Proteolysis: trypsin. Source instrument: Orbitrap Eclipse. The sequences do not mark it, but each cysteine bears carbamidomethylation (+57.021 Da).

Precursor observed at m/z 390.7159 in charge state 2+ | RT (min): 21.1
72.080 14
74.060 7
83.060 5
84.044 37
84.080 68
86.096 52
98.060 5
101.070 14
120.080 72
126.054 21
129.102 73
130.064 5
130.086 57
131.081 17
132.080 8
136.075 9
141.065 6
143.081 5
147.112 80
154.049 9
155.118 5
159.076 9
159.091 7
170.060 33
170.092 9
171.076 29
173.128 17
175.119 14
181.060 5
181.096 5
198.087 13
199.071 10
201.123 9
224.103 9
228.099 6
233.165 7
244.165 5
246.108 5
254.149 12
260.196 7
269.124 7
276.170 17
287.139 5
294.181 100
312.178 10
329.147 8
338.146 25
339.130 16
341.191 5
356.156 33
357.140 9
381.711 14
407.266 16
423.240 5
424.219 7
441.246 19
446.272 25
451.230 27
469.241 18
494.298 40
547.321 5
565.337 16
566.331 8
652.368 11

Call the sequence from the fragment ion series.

The 2+ precursor ion, m/z 390.7159, has neutral mass 779.417 Da.

y ions in order from the C-terminus, measured from water plus a proton (19.018):
y1 147.112: +128.094 = K
y2 294.181: +147.069 = F
y3 407.266: +113.085 = L/I
y4 494.298: +87.032 = S
y5 565.337: +71.039 = A
y6 652.368: +87.031 = S
From the last y ion to the whole peptide (MH+): 128.06 = Q

The matching peptide is QSASIFK; 779.418 Da is its calculated mass. The mass differences alone cannot distinguish L from I.

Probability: 99%
Assignments: 84.044 imm. Q-17, 84.080 imm. K-17, 86.096 imm. L/I, 101.070 a(1), 120.080 imm. F, 129.102 y(1)-18, 130.086 y(1)-17, 131.081 int. SA-28, 141.065 int. SA-18, 147.112 y(1), 159.076 int. SA, 173.128 int. SI-28, 198.087 b(2)-18, 199.071 b(2)-17, 201.123 int. SI, 228.099 int. SAS-18, 246.108 int. SAS, 269.124 b(3)-18, 276.170 y(2)-18, 287.139 b(3), 294.181 y(2), 356.156 b(4)-18, 357.140 b(4)-17, 381.711 prec-18^2+, 407.266 y(3), 469.241 b(5)-18, 494.298 y(4), 547.321 y(5)-18, 565.337 y(5), 652.368 y(6)